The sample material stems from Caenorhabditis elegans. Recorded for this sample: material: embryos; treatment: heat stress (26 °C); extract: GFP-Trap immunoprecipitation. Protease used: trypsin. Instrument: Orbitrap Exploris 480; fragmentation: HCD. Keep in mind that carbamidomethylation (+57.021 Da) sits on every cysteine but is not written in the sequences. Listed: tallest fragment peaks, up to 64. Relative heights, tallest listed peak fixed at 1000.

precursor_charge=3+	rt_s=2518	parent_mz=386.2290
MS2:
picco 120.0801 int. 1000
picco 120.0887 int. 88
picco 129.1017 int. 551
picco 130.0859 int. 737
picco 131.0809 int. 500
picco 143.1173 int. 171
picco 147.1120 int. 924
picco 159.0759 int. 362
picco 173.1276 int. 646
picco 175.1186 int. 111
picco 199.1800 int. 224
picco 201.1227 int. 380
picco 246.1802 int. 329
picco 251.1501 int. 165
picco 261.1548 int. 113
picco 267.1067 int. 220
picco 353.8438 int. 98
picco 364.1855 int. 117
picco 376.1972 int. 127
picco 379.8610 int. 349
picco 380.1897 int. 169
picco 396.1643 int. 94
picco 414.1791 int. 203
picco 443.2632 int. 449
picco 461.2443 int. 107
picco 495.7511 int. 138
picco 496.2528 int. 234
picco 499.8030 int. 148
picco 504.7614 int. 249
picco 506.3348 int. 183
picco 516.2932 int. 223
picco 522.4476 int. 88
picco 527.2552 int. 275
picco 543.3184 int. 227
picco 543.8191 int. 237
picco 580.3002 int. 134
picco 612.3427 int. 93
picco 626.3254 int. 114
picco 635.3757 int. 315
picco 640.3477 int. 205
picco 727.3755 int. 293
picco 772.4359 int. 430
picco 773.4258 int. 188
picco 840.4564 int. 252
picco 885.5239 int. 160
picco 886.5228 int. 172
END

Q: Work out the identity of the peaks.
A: y1 +K = 147.1120, y2 +V = 246.1802, y4 +FI = 506.3348, y5 +E = 635.3757, y6 +H = 772.4359, y7 +L = 885.5239, y7(2+) = 443.2632, y8(2+) +L = 499.8030, y9(2+) +S = 543.3184, b2 +AS = 159.0759, y1-18 = 129.1017, y1-17 = 130.0859, a2 = 131.0809, int(SL-28) = 173.1276, int(SL) = 201.1227, int(LH) = 251.1501, int(HE) = 267.1067, int(LHE) = 380.1897, int(HEF-18) = 396.1643, int(HEF) = 414.1791, imm(F) = 120.0801, y9(2+)+i = 543.8191, y7+i = 886.5228

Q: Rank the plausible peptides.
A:
1. ASLLHEFIVK, confident, 99%

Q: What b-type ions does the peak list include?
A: b2.

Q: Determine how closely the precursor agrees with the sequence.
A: theoretical_mz=386.2290; error=0.0 ppm.

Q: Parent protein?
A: U6 snRNA-specific terminal uridylyltransferase (usip-1, Q23652), residues 290 to 299.

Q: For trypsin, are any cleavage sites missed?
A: Zero.